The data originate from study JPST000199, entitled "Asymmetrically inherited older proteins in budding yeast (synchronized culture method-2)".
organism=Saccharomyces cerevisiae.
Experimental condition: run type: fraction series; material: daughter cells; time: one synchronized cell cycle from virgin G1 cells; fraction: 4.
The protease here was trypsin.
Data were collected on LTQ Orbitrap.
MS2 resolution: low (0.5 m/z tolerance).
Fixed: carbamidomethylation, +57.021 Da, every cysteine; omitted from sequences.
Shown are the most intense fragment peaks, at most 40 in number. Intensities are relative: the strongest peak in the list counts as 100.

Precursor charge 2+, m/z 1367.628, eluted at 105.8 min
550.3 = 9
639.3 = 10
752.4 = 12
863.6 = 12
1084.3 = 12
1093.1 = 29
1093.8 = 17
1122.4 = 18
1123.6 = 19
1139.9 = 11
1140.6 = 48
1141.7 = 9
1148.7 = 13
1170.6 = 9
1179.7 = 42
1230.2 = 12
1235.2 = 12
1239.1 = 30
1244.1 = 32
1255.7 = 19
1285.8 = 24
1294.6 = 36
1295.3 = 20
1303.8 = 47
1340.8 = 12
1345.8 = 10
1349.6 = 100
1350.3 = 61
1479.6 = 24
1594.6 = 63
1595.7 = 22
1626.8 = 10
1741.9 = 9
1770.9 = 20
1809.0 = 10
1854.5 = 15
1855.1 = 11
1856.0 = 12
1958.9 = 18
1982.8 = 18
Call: KEYEPESTGSSFHDFLQLFDETK
Assignment confidence: confident, 99%
Modified residues: none | Calculated mass: 2733.2446 Da | Cleavages seen: 14 of 22 | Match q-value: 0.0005 | Observed mass: 2733.241 Da | Order not shown by the fragments: Y3-E4, P5-E6, G9-S10, S11-H13, L16-Q17, F19-D20, T22-K23
Labelled peaks: 550.3 b4 | 639.3 y5 | 752.4 y6 | 863.6 b7 | 1093.1 y19²⁺ | 1123.6 y9-NH3 | 1140.6 y9 | 1141.7 y9+i | 1148.7 y20-H2O²⁺ | 1179.7 b20²⁺ | 1230.2 y21-H2O²⁺ | 1239.1 y21²⁺ | 1244.1 b21²⁺ | 1255.7 y10 | 1294.6 b22²⁺ or y22-H2O²⁺ | 1303.8 y22²⁺ | 1479.6 b13 | 1594.6 b14 | 1595.7 b14+i | 1626.8 y13 | 1741.9 b15 | 1770.9 y15 | 1958.9 y17 | 1982.8 b17